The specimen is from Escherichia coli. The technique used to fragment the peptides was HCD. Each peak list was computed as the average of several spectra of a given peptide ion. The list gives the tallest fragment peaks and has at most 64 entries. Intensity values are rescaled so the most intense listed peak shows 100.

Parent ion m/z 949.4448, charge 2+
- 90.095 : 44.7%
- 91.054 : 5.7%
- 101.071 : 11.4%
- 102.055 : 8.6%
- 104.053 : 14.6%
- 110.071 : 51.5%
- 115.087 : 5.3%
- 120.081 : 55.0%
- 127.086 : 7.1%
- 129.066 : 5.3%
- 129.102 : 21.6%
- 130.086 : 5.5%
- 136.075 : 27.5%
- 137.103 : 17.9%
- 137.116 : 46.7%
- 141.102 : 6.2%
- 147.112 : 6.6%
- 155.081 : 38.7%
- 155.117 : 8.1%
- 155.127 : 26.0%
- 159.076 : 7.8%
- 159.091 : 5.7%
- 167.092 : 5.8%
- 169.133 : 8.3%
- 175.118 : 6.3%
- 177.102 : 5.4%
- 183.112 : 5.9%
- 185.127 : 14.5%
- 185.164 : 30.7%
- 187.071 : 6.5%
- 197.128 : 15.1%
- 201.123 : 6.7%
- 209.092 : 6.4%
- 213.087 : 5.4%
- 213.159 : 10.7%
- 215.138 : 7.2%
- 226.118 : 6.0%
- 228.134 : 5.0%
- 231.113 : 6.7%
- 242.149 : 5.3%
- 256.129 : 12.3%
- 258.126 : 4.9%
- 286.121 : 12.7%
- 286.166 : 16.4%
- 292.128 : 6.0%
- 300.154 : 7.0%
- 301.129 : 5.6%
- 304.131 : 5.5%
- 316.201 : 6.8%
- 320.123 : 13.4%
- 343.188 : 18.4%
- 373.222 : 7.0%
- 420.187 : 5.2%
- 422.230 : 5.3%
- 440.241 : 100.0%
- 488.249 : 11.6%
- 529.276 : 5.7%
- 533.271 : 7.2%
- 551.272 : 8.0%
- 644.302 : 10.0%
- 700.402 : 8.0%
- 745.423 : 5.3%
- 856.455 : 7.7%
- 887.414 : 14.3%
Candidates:
1) (+58.01)-VINGFMIQGGGFEPGMK(+58.01): 60%
2) anything else: 40%
Interpreted peaks: 130.09 [a_1+]; 101.07 [immonium Q]; 102.06 [immonium E]; 104.05 [immonium M]; 120.08 [immonium F]